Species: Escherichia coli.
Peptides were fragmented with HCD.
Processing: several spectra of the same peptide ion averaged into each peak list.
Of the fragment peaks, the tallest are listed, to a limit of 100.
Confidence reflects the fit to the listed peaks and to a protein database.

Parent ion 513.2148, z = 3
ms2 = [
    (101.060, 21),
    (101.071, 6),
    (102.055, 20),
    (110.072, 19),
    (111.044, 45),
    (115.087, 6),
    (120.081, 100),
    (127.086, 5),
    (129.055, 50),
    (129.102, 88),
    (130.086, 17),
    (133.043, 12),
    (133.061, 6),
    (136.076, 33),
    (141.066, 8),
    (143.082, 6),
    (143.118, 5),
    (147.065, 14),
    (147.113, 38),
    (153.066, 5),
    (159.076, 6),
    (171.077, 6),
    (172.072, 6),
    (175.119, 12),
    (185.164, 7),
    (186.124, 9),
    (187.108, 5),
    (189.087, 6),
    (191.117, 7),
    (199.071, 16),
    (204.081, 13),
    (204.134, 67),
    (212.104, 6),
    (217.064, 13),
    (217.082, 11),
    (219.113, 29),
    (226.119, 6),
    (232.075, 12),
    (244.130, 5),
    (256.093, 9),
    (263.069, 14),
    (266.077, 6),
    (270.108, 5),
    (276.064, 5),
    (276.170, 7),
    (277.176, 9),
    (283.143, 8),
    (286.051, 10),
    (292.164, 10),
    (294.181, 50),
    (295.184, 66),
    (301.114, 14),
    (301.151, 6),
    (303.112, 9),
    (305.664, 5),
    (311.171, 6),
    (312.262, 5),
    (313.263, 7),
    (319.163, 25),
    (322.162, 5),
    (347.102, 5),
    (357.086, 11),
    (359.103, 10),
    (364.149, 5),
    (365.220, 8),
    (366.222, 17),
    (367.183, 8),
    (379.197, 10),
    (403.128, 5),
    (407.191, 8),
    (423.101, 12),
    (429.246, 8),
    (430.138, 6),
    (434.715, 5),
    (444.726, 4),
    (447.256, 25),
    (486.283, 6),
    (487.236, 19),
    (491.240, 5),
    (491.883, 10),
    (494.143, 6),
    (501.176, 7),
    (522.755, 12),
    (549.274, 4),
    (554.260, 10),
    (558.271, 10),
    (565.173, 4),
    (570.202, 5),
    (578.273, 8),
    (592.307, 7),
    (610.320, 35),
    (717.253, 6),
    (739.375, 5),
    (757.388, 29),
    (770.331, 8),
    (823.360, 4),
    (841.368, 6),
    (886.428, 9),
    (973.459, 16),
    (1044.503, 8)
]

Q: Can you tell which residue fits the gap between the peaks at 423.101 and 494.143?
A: Peak-to-peak difference 71.042; matches alanine (A), residue mass 71.037.

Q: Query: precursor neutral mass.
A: Applying (m/z − 1.00728) × 3 yields 1536.623 Da.

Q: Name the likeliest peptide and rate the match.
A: M[Oxidation]DC[Carbamidomethyl]AASEFYKDGK (prob. 99%)

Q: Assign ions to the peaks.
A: {"y1": 147.113, "y2": 204.134, "y3": 319.163, "y4": 447.256, "y5": 610.320, "y5²⁺": 305.664, "y6": 757.388, "y6²⁺": 379.197, "y7": 886.428, "y8": 973.459, "y8²⁺": 487.236, "y9": 1044.503, "y9²⁺": 522.755, "y10²⁺": 558.271, "b2": 263.069, "b3": 423.101, "b4": 494.143, "b5": 565.173, "y1-H2O": 129.102, "y1-NH3": 130.086, "y2-H2O": 186.124, "y2-NH3": 187.108, "y3-H2O": 301.151, "y4-H2O": 429.246, "y5-H2O": 592.307, "y6-H2O": 739.375, "y7-H2O²⁺": 434.715, "b2-CH4SO": 199.071, "b3-CH4SO": 359.103, "b4-CH4SO": 430.138, "b5-CH4SO": 501.176, "b7-CH4SO": 717.253, "p-CH4SO³⁺": 491.883, "int. C[Carbamidomethyl]AA": 303.112, "int. DC[Carbamidomethyl]A": 347.102, "int. SEF": 364.149, "int. YKD": 407.191, "int. FYKD": 554.260, "E immonium": 102.055, "F immonium": 120.081, "C(cam) immonium": 133.043, "Y immonium": 136.076}

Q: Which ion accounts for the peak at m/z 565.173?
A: The signal at m/z 565.173 is annotated b5: the first 5 residues (MDCAA), charge 1+.

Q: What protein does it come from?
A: Enolase (eno, P0A6P9), residues 245 to 257.

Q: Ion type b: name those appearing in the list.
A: b2, b3, b4 and b5.

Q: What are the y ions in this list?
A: y1, y2, y3, y4, y5, y6, y7, y8, y9 and y10.